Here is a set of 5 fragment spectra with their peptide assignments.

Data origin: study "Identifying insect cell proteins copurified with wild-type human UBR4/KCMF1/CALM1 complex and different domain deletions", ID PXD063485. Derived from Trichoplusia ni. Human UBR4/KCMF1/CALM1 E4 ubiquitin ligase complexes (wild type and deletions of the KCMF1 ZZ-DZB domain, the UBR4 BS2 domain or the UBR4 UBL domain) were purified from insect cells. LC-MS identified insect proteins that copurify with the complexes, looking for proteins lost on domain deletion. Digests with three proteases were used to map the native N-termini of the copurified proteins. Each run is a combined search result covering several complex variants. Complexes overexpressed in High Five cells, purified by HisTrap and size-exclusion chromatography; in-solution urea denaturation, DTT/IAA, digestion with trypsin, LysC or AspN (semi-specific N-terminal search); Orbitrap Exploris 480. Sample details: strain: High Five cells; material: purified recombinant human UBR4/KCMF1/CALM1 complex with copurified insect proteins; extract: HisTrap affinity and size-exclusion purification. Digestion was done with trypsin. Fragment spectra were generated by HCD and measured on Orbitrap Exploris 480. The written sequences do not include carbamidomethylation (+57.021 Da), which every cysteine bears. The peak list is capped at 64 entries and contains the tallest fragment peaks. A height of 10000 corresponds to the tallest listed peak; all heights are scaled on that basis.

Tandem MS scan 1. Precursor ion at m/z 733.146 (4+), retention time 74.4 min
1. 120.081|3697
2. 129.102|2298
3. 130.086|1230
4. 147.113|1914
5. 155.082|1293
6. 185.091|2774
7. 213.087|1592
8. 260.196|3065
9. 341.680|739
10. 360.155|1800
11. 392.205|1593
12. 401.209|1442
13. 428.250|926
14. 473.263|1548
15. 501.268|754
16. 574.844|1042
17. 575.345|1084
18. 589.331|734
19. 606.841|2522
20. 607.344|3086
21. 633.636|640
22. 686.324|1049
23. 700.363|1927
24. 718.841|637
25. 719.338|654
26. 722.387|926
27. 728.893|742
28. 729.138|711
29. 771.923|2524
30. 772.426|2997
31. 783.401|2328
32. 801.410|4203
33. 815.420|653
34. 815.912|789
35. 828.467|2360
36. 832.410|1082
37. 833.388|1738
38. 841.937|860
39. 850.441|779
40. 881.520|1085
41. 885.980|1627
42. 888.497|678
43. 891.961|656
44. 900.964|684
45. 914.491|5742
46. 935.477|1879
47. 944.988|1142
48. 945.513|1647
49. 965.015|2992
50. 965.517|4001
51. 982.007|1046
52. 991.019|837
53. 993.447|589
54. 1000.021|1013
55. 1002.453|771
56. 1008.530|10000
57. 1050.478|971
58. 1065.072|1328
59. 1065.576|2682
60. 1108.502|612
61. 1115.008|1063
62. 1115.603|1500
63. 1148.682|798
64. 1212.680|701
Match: KAEVGSQTLSTGDIVITRIHFREEDK
Certainty: 90%
Share of listed intensity explained: 58%
Order not shown by the fragments: K1-V4, G5-Q7, T11-G12, I16-D25
Fragment assignments:
1. 120.081|3697 "immonium F"
2. 129.102|2298 "y1-H2O+"
3. 130.086|1230 "y1-NH3+"
4. 147.113|1914 "y1+"
5. 155.082|1293 "?"
6. 185.091|2774 "?"
7. 213.087|1592 "?"
8. 260.196|3065 "?"
9. 341.680|739 "b7-H2O++"
10. 360.155|1800 "?"
11. 392.205|1593 "b8-H2O++"
12. 401.209|1442 "b8++"
13. 428.250|926 "b4+"
14. 473.263|1548 "?"
15. 501.268|754 "b10++"
16. 574.844|1042 "?"
17. 575.345|1084 "?"
18. 589.331|734 "?"
19. 606.841|2522 "?"
20. 607.344|3086 "?"
21. 633.636|640 "?"
22. 686.324|1049 "?"
23. 700.363|1927 "b7+"
24. 718.841|637 "?"
25. 719.338|654 "?"
26. 722.387|926 "y11++"
27. 728.893|742 "?"
28. 729.138|711 "?"
29. 771.923|2524 "y12++"
30. 772.426|2997 "y12++ isotope"
31. 783.401|2328 "b8-H2O+"
32. 801.410|4203 "b8+"
33. 815.420|653 "?"
34. 815.912|789 "?"
35. 828.467|2360 "y13++"
36. 832.410|1082 "?"
37. 833.388|1738 "?"
38. 841.937|860 "?"
39. 850.441|779 "?"
40. 881.520|1085 "?"
41. 885.980|1627 "y14++"
42. 888.497|678 "?"
43. 891.961|656 "?"
44. 900.964|684 "?"
45. 914.491|5742 "b9+"
46. 935.477|1879 "?"
47. 944.988|1142 "?"
48. 945.513|1647 "?"
49. 965.015|2992 "y16++"
50. 965.517|4001 "y16++ isotope"
51. 982.007|1046 "?"
52. 991.019|837 "?"
53. 993.447|589 "?"
54. 1000.021|1013 "y17-NH3++"
55. 1002.453|771 "?"
56. 1008.530|10000 "y17++"
57. 1050.478|971 "?"
58. 1065.072|1328 "y18++"
59. 1065.576|2682 "y18++ isotope"
60. 1108.502|612 "?"
61. 1115.008|1063 "?"
62. 1115.603|1500 "y19++"
63. 1148.682|798 "?"
64. 1212.680|701 "?"

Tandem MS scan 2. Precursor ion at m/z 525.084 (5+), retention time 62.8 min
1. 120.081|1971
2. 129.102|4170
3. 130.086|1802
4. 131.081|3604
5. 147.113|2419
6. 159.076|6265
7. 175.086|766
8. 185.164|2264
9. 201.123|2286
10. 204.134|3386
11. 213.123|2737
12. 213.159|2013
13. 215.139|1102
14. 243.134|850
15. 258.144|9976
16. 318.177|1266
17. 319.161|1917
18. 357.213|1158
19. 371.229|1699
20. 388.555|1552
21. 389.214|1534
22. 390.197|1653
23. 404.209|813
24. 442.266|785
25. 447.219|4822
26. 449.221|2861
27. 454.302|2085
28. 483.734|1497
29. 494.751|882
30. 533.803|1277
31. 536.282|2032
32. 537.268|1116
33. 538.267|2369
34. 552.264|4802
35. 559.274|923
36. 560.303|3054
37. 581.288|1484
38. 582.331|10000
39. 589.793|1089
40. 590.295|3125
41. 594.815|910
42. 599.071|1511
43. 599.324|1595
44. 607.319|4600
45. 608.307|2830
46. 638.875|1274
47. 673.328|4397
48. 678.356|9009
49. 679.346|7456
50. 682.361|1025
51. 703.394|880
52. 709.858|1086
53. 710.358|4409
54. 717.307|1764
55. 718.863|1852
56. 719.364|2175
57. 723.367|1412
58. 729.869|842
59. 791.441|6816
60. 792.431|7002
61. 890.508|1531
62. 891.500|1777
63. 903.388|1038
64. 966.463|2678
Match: DLHRESIDHLEIPSSRPGQPPLK
Certainty: 90%
Share of listed intensity explained: 27%
Order not shown by the fragments: D1-D8, S14-Q19, P20-L22
Fragment assignments:
1. 120.081|1971 "?"
2. 129.102|4170 "y1-H2O+"
3. 130.086|1802 "y1-NH3+"
4. 131.081|3604 "?"
5. 147.113|2419 "y1+"
6. 159.076|6265 "?"
7. 175.086|766 "?"
8. 185.164|2264 "?"
9. 201.123|2286 "a2+"
10. 204.134|3386 "?"
11. 213.123|2737 "?"
12. 213.159|2013 "?"
13. 215.139|1102 "?"
14. 243.134|850 "?"
15. 258.144|9976 "?"
16. 318.177|1266 "?"
17. 319.161|1917 "?"
18. 357.213|1158 "?"
19. 371.229|1699 "?"
20. 388.555|1552 "y11+++"
21. 389.214|1534 "?"
22. 390.197|1653 "?"
23. 404.209|813 "?"
24. 442.266|785 "?"
25. 447.219|4822 "?"
26. 449.221|2861 "b11+++"
27. 454.302|2085 "y4+"
28. 483.734|1497 "b8++"
29. 494.751|882 "?"
30. 533.803|1277 "y10++"
31. 536.282|2032 "?"
32. 537.268|1116 "?"
33. 538.267|2369 "?"
34. 552.264|4802 "b9++"
35. 559.274|923 "?"
36. 560.303|3054 "?"
37. 581.288|1484 "?"
38. 582.331|10000 "y11++"
39. 589.793|1089 "?"
40. 590.295|3125 "?"
41. 594.815|910 "?"
42. 599.071|1511 "?"
43. 599.324|1595 "?"
44. 607.319|4600 "?"
45. 608.307|2830 "?"
46. 638.875|1274 "y12++"
47. 673.328|4397 "b11++"
48. 678.356|9009 "?"
49. 679.346|7456 "?"
50. 682.361|1025 "?"
51. 703.394|880 "y13++"
52. 709.858|1086 "?"
53. 710.358|4409 "?"
54. 717.307|1764 "?"
55. 718.863|1852 "?"
56. 719.364|2175 "?"
57. 723.367|1412 "b19+++"
58. 729.869|842 "b12++"
59. 791.441|6816 "?"
60. 792.431|7002 "?"
61. 890.508|1531 "?"
62. 891.500|1777 "?"
63. 903.388|1038 "?"
64. 966.463|2678 "b8+"

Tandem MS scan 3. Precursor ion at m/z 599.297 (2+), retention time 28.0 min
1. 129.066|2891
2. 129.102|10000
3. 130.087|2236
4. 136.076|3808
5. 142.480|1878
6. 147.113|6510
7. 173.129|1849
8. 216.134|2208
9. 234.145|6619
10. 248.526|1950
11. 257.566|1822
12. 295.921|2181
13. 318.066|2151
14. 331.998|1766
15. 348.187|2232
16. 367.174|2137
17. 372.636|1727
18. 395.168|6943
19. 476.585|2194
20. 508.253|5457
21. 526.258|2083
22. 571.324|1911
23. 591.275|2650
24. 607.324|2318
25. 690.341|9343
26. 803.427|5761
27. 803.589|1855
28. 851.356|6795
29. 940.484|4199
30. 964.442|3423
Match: (ac)-SQHLVNENSK
Certainty: 99%
Share of listed intensity explained: 68%
Order not shown by the fragments: S1-Q2, N6-E7
Fragment assignments:
1. 129.066|2891 "?"
2. 129.102|10000 "y1-H2O+"
3. 130.087|2236 "y1-NH3+"
4. 136.076|3808 "?"
5. 142.480|1878 "?"
6. 147.113|6510 "y1+"
7. 173.129|1849 "?"
8. 216.134|2208 "y2-H2O+"
9. 234.145|6619 "y2+"
10. 248.526|1950 "?"
11. 257.566|1822 "?"
12. 295.921|2181 "?"
13. 318.066|2151 "?"
14. 331.998|1766 "?"
15. 348.187|2232 "y3+"
16. 367.174|2137 "a3+"
17. 372.636|1727 "?"
18. 395.168|6943 "b3+"
19. 476.585|2194 "?"
20. 508.253|5457 "b4+"
21. 526.258|2083 "y9-NH3++"
22. 571.324|1911 "?"
23. 591.275|2650 "y5+"
24. 607.324|2318 "b5+"
25. 690.341|9343 "y6+"
26. 803.427|5761 "y7+"
27. 803.589|1855 "?"
28. 851.356|6795 "?"
29. 940.484|4199 "y8+"
30. 964.442|3423 "b8+"

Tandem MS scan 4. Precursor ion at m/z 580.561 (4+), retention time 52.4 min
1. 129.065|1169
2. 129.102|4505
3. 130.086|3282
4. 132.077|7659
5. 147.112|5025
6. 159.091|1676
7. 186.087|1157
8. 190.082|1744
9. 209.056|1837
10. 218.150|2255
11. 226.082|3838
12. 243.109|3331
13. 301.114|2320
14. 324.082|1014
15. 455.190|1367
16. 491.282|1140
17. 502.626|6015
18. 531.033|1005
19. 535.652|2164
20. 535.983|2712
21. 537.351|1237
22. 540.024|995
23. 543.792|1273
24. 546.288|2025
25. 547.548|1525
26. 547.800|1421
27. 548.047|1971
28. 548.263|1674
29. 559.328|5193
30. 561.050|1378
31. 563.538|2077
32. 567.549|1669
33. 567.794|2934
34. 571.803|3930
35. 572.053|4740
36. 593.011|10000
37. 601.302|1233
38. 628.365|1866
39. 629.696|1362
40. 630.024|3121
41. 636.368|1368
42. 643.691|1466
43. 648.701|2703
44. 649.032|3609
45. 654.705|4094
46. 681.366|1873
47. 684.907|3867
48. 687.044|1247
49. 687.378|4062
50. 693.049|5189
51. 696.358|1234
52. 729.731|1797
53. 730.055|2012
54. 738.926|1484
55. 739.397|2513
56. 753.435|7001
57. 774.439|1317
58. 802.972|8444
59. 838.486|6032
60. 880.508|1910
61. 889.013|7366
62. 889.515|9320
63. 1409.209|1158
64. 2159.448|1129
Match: NQDGQTAVHIAARAGRDNILAK
Certainty: 90%
Share of listed intensity explained: 57%
Order not shown by the fragments: N1-Q2, G4-Q5, A11-L20
Fragment assignments:
1. 129.065|1169 "int AG"
2. 129.102|4505 "y1-H2O+"
3. 130.086|3282 "y1-NH3+"
4. 132.077|7659 "?"
5. 147.112|5025 "y1+"
6. 159.091|1676 "?"
7. 186.087|1157 "int GQ"
8. 190.082|1744 "?"
9. 209.056|1837 "?"
10. 218.150|2255 "y2+"
11. 226.082|3838 "b2-NH3+"
12. 243.109|3331 "b2+"
13. 301.114|2320 "int QDG"
14. 324.082|1014 "?"
15. 455.190|1367 "?"
16. 491.282|1140 "y19++++"
17. 502.626|6015 "y14+++"
18. 531.033|1005 "?"
19. 535.652|2164 "y15+++"
20. 535.983|2712 "y15+++ isotope"
21. 537.351|1237 "?"
22. 540.024|995 "?"
23. 543.792|1273 "?"
24. 546.288|2025 "?"
25. 547.548|1525 "?"
26. 547.800|1421 "?"
27. 548.047|1971 "?"
28. 548.263|1674 "?"
29. 559.328|5193 "y16+++"
30. 561.050|1378 "?"
31. 563.538|2077 "?"
32. 567.549|1669 "?"
33. 567.794|2934 "?"
34. 571.803|3930 "?"
35. 572.053|4740 "?"
36. 593.011|10000 "y17+++"
37. 601.302|1233 "?"
38. 628.365|1866 "y12++"
39. 629.696|1362 "?"
40. 630.024|3121 "?"
41. 636.368|1368 "?"
42. 643.691|1466 "?"
43. 648.701|2703 "?"
44. 649.032|3609 "?"
45. 654.705|4094 "y19+++"
46. 681.366|1873 "?"
47. 684.907|3867 "y13++"
48. 687.044|1247 "?"
49. 687.378|4062 "?"
50. 693.049|5189 "y20+++"
51. 696.358|1234 "?"
52. 729.731|1797 "?"
53. 730.055|2012 "?"
54. 738.926|1484 "?"
55. 739.397|2513 "?"
56. 753.435|7001 "y14++"
57. 774.439|1317 "?"
58. 802.972|8444 "y15++"
59. 838.486|6032 "y16++"
60. 880.508|1910 "?"
61. 889.013|7366 "y17++"
62. 889.515|9320 "y17++ isotope"
63. 1409.209|1158 "?"
64. 2159.448|1129 "?"

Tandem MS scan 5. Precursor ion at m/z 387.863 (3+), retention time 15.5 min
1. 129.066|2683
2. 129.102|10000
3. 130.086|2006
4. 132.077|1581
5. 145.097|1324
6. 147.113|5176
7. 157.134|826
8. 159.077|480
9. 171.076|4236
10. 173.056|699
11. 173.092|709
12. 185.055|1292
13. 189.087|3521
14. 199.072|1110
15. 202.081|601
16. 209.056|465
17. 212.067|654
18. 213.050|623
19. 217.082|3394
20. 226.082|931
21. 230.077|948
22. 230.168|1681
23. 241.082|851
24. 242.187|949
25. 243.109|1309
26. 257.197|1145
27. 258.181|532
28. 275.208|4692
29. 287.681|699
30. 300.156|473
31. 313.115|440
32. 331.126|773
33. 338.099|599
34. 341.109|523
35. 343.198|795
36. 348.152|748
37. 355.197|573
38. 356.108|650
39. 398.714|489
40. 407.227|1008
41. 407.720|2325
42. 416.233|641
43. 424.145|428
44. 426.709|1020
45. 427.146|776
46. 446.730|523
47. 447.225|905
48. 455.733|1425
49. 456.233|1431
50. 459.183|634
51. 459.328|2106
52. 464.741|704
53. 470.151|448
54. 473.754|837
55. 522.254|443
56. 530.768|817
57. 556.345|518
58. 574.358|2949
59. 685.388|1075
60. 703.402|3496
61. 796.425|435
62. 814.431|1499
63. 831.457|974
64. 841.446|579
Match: TDNQEDAIKK
Certainty: 99%
Share of listed intensity explained: 67%
Order not shown by the fragments: A7-I8
Fragment assignments:
1. 129.066|2683 "?"
2. 129.102|10000 "y1-H2O+"
3. 130.086|2006 "y1-NH3+"
4. 132.077|1581 "?"
5. 145.097|1324 "?"
6. 147.113|5176 "y1+"
7. 157.134|826 "?"
8. 159.077|480 "?"
9. 171.076|4236 "?"
10. 173.056|699 "?"
11. 173.092|709 "?"
12. 185.055|1292 "?"
13. 189.087|3521 "a2+"
14. 199.072|1110 "b2-H2O+"
15. 202.081|601 "int DN-CO"
16. 209.056|465 "?"
17. 212.067|654 "?"
18. 213.050|623 "?"
19. 217.082|3394 "b2+"
20. 226.082|931 "?"
21. 230.077|948 "int DN"
22. 230.168|1681 "y4++"
23. 241.082|851 "?"
24. 242.187|949 "int IK"
25. 243.109|1309 "int NQ"
26. 257.197|1145 "y2-H2O+"
27. 258.181|532 "y2-NH3+"
28. 275.208|4692 "y2+"
29. 287.681|699 "y5++"
30. 300.156|473 "int DAI"
31. 313.115|440 "b3-H2O+"
32. 331.126|773 "b3+"
33. 338.099|599 "?"
34. 341.109|523 "?"
35. 343.198|795 "y6-H2O++"
36. 348.152|748 "?"
37. 355.197|573 "?"
38. 356.108|650 "?"
39. 398.714|489 "?"
40. 407.227|1008 "y7-H2O++"
41. 407.720|2325 "y7-NH3++"
42. 416.233|641 "y7++"
43. 424.145|428 "?"
44. 426.709|1020 "?"
45. 427.146|776 "?"
46. 446.730|523 "?"
47. 447.225|905 "?"
48. 455.733|1425 "?"
49. 456.233|1431 "?"
50. 459.183|634 "b4+"
51. 459.328|2106 "y4+"
52. 464.741|704 "y8-NH3++"
53. 470.151|448 "?"
54. 473.754|837 "?"
55. 522.254|443 "y9-NH3++"
56. 530.768|817 "y9++"
57. 556.345|518 "y5-H2O+"
58. 574.358|2949 "y5+"
59. 685.388|1075 "y6-H2O+"
60. 703.402|3496 "y6+"
61. 796.425|435 "?"
62. 814.431|1499 "y7-NH3+"
63. 831.457|974 "y7+"
64. 841.446|579 "?"